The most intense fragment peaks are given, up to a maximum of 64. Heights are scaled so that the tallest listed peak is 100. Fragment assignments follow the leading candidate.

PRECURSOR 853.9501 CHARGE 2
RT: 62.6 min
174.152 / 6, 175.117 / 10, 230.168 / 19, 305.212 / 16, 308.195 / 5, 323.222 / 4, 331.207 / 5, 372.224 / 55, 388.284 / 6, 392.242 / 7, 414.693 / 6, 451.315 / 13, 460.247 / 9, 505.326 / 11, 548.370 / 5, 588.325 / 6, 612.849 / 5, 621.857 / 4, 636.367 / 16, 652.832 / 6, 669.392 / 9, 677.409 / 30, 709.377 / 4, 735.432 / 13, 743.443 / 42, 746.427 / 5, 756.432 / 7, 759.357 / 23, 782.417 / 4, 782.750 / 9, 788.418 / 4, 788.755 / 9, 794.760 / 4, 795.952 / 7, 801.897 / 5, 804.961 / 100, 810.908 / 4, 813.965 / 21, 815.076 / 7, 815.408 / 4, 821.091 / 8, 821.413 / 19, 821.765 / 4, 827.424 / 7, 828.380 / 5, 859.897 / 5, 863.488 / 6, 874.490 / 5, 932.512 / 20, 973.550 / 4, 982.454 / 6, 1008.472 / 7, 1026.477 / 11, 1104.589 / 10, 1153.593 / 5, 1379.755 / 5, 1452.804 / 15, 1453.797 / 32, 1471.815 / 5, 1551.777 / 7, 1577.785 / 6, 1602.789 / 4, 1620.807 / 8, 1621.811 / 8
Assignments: 305.212 = cleaved tag, 392.242 = b1, 451.315 = y1, 505.326 = b2, 636.367 = b3, 677.409 = y3, 735.432 = b4, 746.427 = y4-H3PO4, 804.961 = prec-H3PO4++, 863.488 = b5, 874.490 = y5-H3PO4, 932.512 = b6-H3PO4, 973.550 = y6-H3PO4, 1104.589 = y7-H3PO4
Peptide: [TMTpro]-SIMVQS[Phospho]PEK[TMTpro]
Match confidence: 0.99
Modified residues: a TMTpro tag on the N-terminus, phosphorylation on S6 and a TMTpro tag on K9; Formula: C59[13C]14H126N13[15N]4O24PS; Calculated mass: 1705.8971 Da; Mass error: -6.7 ppm; Bond coverage: 7 of 8; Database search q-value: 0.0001; Organism: Homo sapiens; Measured neutral mass: 1705.886 Da; Residues the ladder does not order: P7-E8

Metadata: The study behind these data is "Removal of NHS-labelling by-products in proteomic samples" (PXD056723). The study covers Homo sapiens and Bos taurus. Sample conditions: strain: Expi293; material: cell line tryptic peptides; treatment: pooled quench conditions; extract: phosphopeptide enriched (Zr IMAC); pooled channels: Tris, hydroxylamine, methylamine quench. Digestion was done with trypsin. Instrument: Orbitrap Ascend, HCD.